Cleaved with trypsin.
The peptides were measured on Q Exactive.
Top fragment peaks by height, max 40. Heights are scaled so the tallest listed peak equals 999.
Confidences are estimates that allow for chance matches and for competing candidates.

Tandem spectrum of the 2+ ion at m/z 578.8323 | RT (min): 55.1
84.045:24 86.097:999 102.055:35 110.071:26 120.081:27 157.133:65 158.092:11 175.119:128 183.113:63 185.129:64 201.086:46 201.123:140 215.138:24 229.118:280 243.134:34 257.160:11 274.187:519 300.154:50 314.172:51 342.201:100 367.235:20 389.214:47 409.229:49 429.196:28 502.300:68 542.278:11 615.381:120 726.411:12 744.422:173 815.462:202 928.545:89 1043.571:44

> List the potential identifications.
{"IDLAELLDVR": "99%"}

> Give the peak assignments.
175.119	y1 +R
274.187	y2 +V
389.214	y3 +D
502.300	y4 +L
615.381	y5 +L
744.422	y6 +E
815.462	y7 +A
928.545	y8 +L
1043.571	y9 +D
229.118	b2 +ID
342.201	b3 +L
542.278	b5 +AE
158.092	y1-NH3
257.160	y2-NH3
726.411	y6-H2O
201.123	a2
157.133	internal LA-CO
185.129	internal LA
201.086	internal AE
215.138	internal EL-CO
243.134	internal EL
300.154	internal DLA
314.172	internal LAE
429.196	internal DLAE
84.045	imm(E-H2O)
86.097	imm(L/I)
102.055	imm(E)

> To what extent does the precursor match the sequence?
Compared with the calculated m/z (578.8322), the error amounts to +0.1 ppm.

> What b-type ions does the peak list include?
b2, b3 and b5.

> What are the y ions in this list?
y1, y2, y3, y4, y5, y6, y7, y8 and y9.

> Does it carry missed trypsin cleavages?
None were missed.